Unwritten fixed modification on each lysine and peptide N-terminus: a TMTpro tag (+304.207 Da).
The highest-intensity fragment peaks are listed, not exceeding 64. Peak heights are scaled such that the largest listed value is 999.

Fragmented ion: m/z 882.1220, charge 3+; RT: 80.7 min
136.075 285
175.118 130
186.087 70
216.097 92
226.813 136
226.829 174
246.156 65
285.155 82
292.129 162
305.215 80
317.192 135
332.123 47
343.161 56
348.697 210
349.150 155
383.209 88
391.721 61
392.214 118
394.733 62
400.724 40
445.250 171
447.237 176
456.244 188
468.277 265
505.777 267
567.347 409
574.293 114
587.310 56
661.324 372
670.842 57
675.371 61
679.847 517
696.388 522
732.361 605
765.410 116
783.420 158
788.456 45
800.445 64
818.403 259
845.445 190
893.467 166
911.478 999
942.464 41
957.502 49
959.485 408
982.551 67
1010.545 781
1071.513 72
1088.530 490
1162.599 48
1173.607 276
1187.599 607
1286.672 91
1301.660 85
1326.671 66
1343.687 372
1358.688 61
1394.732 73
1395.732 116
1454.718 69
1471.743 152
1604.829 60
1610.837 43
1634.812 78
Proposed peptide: YVESQVYQGVVENLASEQAAR
Confidence in the match: secure
Modifications: only the fixed ones; Monoisotopic mass: 2643.3465 Da; Mass error: -0.9 ppm; Neutral mass: 2643.344 Da; Order not fixed by the main ion series: none
Annotation:
136.075 285 immonium Y
175.118 130 y1
186.087 70 internal-QG
216.097 92 internal-SQ
226.813 136 ?
226.829 174 ?
246.156 65 y2
285.155 82 internal-QGV
292.129 162 internal-YQ
305.215 80 cleaved tag
317.192 135 y3
332.123 47 ?
343.161 56 internal-VEN
348.697 210 ?
349.150 155 internal-YQG
383.209 88 ?
391.721 61 ?
392.214 118 ?
394.733 62 ?
400.724 40 ?
445.250 171 y4
447.237 176 ?
456.244 188 internal-VENL
468.277 265 b1
505.777 267 ?
567.347 409 b2
574.293 114 y5
587.310 56 ?
661.324 372 y6
670.842 57 ?
675.371 61 ?
679.847 517 ?
696.388 522 b3
732.361 605 y7
765.410 116 b4-H2O
783.420 158 b4
788.456 45 ?
800.445 64 ?
818.403 259 ?
845.445 190 y8
893.467 166 b5-H2O
911.478 999 b5
942.464 41 y9-NH3
957.502 49 ?
959.485 408 y9
982.551 67 a6
1010.545 781 b6
1071.513 72 y10-NH3
1088.530 490 y10
1162.599 48 ?
1173.607 276 b7
1187.599 607 y11
1286.672 91 y12
1301.660 85 b8
1326.671 66 y13-NH3
1343.687 372 y13
1358.688 61 b9
1394.732 73 ?
1395.732 116 ?
1454.718 69 y14-NH3
1471.743 152 y14
1604.829 60 ?
1610.837 43 ?
1634.812 78 y15

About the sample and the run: Proteolysis: trypsin. The instrument used was Orbitrap Fusion Lumos.